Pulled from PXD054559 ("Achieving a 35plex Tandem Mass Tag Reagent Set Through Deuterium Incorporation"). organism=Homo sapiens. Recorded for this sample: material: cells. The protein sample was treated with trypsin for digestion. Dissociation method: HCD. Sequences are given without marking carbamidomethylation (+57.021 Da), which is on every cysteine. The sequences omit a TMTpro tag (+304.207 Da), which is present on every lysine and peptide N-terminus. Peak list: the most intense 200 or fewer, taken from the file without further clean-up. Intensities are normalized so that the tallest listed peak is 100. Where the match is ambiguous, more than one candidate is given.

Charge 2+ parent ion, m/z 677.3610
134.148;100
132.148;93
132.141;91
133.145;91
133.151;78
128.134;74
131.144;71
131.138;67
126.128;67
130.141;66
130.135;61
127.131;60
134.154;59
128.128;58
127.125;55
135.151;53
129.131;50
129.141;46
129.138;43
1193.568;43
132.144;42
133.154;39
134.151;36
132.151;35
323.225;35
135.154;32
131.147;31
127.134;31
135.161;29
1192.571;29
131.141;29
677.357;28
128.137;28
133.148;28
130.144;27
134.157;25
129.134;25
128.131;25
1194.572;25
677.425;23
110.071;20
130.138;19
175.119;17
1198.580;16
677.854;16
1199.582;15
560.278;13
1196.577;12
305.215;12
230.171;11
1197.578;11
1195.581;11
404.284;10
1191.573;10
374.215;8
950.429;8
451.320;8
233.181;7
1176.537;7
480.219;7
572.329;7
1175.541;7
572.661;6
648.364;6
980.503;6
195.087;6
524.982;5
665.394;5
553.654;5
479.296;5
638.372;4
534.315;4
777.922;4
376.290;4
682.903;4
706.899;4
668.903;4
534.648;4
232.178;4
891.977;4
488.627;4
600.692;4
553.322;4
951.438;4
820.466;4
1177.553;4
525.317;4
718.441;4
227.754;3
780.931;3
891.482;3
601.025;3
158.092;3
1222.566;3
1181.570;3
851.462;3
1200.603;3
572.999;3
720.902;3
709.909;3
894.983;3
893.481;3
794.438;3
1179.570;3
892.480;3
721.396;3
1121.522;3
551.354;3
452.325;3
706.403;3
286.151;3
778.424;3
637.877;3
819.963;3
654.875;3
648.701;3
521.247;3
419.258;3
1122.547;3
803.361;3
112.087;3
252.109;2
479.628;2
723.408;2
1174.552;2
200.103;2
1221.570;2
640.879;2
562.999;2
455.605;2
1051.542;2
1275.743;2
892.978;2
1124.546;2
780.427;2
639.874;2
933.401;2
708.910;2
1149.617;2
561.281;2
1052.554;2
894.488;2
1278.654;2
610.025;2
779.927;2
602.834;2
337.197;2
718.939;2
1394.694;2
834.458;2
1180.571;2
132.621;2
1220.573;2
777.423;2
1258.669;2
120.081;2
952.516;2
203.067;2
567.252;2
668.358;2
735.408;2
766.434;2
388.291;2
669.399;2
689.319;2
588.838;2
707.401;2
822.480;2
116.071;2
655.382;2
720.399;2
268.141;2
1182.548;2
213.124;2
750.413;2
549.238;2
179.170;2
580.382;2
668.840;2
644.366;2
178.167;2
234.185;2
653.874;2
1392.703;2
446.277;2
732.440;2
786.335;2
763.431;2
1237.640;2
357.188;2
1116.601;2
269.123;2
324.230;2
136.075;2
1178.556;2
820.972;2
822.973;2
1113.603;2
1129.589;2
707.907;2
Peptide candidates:
* VFNEGEAQR (prob. 99%)
Modified residues: only the fixed ones; Chemical formula: C52[13C]7H93N15[15N]2O19; Calculated mass: 1352.7009 Da; Mass error: +4.8 ppm; Intensity explained: 76%; Protein's organism: Homo sapiens; Precursor neutral mass: 1352.707 Da; Stretches of unproven order: none
Labelled peaks: 134.148 -> reporter, 132.148 -> reporter, 132.141 -> reporter, 133.145 -> reporter, 133.151 -> reporter, 128.134 -> reporter, 131.144 -> reporter, 131.138 -> reporter, 126.128 -> reporter, 130.141 -> reporter, 130.135 -> reporter, 127.131 -> reporter, 134.154 -> reporter, 128.128 -> reporter, 127.125 -> reporter, 135.151 -> reporter, 129.131 -> reporter, 129.141 -> reporter, 129.138 -> reporter, 132.144 -> reporter, 133.154 -> reporter, 134.151 -> reporter, 132.151 -> reporter, 135.154 -> reporter, 131.147 -> reporter, 127.134 -> reporter, 135.161 -> reporter, 131.141 -> reporter, 677.357 -> prec^2, 128.137 -> reporter, 133.148 -> reporter, 130.144 -> reporter, 134.157 -> reporter, 129.134 -> reporter, 128.131 -> reporter, 130.138 -> reporter, 175.119 -> y1, 677.854 -> prec^2+i, 560.278 -> y5, 305.215 -> cleaved tag, 404.284 -> b1, 374.215 -> y3, 950.429 -> y8, 648.364 -> b3-NH3, 980.503 -> b6, 665.394 -> b3, 376.290 -> a1, 951.438 -> y8+i, 158.092 -> y1-NH3, 851.462 -> b5, 794.438 -> b4, 551.354 -> b2, 286.151 -> y2-NH3, 803.361 -> y7, 112.087 -> imm(R-NH3), 1051.542 -> b7, 933.401 -> y8-NH3, 561.281 -> y5+i, 1052.554 -> b7+i, 777.423 -> b4-NH3, 120.081 -> imm(F), 668.358 -> prec-H2O^2, 689.319 -> y6, 668.840 -> prec-NH3^2, 786.335 -> y7-NH3, 357.188 -> y3-NH3